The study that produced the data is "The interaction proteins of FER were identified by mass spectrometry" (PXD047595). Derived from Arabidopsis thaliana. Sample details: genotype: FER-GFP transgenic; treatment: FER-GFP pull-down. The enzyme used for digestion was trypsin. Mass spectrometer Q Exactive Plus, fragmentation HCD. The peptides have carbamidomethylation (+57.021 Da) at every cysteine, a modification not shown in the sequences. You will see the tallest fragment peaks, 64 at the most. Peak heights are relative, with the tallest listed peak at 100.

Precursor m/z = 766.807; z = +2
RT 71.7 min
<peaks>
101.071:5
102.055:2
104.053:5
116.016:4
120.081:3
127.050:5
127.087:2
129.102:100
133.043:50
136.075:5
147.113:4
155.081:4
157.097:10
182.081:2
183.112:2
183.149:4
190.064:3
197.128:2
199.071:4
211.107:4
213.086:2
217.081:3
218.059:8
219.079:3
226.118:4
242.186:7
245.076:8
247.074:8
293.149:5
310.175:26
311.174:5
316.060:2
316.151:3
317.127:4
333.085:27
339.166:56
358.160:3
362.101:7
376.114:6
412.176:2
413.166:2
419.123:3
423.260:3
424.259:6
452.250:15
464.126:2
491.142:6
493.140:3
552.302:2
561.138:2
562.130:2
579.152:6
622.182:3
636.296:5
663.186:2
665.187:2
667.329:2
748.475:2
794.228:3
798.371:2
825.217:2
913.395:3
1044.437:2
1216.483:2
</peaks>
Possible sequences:
  GVCGDMDMDEIKY (secure, 99%)
Molecular formula: C62H97N15O24S3; Calculated mass: 1531.5993 Da; Intensity explained: 58%; Backbone bonds with an ion: 10 of 12; Specificity: one end was not made by the enzyme; Residues whose order the peaks leave open: G1-V2, G4-D5
Fragment annotation: imm. E (102.06) | imm. M (104.05) | a2 (129.10) | imm. C(cam) (133.04) | imm. Y (136.08) | b2 (157.10) | y1 (182.08) | y2-NH3 (293.15) | y2 (310.18) | b3 (317.13) | int(CGD) (333.09) | int(DEI) (358.16) | int(DMD) (362.10) | int(MDE) (376.11) | int(GDMD) (419.12) | y3 (423.26) | int(CGDM) (464.13) | int(DMDE) (491.14) | int(DMDM) (493.14) | y4 (552.30) | y5 (667.33) | y6 (798.37) | y7 (913.40) | y8 (1044.44) | y10 (1216.48)